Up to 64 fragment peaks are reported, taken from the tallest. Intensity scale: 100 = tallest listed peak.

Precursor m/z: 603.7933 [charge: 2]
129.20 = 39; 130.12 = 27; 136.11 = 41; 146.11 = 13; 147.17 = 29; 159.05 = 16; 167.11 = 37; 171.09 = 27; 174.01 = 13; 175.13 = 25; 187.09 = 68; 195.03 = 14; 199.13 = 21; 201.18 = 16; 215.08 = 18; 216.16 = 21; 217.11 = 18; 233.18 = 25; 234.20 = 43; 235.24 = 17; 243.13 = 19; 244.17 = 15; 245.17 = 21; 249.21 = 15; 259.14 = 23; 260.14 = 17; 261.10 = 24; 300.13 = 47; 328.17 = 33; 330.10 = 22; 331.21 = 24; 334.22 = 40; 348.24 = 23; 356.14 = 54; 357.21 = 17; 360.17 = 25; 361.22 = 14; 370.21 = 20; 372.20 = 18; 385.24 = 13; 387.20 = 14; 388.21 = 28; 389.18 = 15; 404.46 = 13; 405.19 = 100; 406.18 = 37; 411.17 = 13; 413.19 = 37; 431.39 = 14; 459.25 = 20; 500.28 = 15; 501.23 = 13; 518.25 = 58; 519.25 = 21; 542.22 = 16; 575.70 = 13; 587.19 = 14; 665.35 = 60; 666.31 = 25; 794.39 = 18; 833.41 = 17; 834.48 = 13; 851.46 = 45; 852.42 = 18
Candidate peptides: {"[Ammonia-loss]-QMIGEFLGNSK": 0.99}
Modifications: ammonia loss on the N-terminus; Calculated monoisotopic mass: 1205.5751 Da; Share of listed intensity explained: 49%; Bonds covered: 9 of 10; Protein: IQ motif and SEC7 domain-containing protein 3 (Iqsec3, Q3TES0); Residues the ladder does not order: Q1-M2
Peak identities: y(1) 147.17 | a(2) 215.08 | y(2)-H2O 216.16 | y(2) 234.20 | b(2) 243.13 | a(3) 328.17 | y(3)-NH3 331.21 | y(3) 348.24 | b(3) 356.14 | b(3) isotope 357.21 | a(4) 385.24 | y(4)-H2O 387.20 | y(4)-NH3 388.21 | y(4) 405.19 | y(4) isotope 406.18 | b(4) 413.19 | y(5)-H2O 500.28 | y(5) 518.25 | y(5) isotope 519.25 | b(5) 542.22 | y(6) 665.35 | y(6) isotope 666.31 | y(7) 794.39 | y(8)-H2O 833.41 | y(8) 851.46 | y(8) isotope 852.42

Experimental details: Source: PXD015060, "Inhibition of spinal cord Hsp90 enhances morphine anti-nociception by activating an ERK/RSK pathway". Sample source (organism): Mus musculus. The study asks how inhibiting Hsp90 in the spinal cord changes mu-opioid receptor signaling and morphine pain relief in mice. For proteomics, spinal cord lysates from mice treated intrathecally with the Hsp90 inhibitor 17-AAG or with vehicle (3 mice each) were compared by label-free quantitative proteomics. Spinal cord lysates (100 µg) separated by 10% SDS-PAGE, Coomassie stained, each lane cut into six slices, in-gel trypsin digestion, C18 desalting; LC-MS/MS on Orbitrap Fusion Lumos. Recorded for this sample: material: spinal cord lysate; extract: SDS-PAGE gel slice, in-gel trypsin digest. Acquisition was done on Orbitrap Fusion Lumos. Expect fragment mass errors of up to 0.5 m/z.